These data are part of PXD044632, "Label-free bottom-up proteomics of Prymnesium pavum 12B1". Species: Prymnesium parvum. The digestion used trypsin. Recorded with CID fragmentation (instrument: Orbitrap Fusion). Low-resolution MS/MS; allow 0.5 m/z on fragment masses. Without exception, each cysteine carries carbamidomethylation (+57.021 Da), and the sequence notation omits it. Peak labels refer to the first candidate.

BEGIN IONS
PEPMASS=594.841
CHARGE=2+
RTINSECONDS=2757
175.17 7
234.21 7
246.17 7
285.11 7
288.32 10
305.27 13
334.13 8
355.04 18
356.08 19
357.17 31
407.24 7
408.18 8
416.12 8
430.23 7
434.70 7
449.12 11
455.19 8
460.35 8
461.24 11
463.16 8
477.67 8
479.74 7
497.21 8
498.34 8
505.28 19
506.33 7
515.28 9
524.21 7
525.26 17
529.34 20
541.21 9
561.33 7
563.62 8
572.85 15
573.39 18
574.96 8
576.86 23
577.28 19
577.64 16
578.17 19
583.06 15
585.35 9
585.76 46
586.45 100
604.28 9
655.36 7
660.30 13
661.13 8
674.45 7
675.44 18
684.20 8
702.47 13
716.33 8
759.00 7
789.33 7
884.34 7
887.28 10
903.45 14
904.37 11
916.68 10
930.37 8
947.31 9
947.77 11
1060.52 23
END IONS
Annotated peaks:
m/z 585.76: precursor-H2O(2+)
m/z 1060.52: y10
m/z 505.28: y5
m/z 305.27: y3
m/z 947.77: y9
m/z 288.32: y3-NH3
m/z 585.35: b5
m/z 604.28: y6
m/z 455.19: b4-NH3
m/z 506.33: y5 isotope
m/z 234.21: y2
Shortlist:
- KLETLVAEASK, probability 99%
Modified residues: none
Molecular formula: C52H93N13O18
Matched intensity: 19%
Bond coverage: 6 of 10
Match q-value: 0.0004
Species: Prymnesium parvum
Order not fixed by the main ion series: E3-L5, A7-E8, S10-K11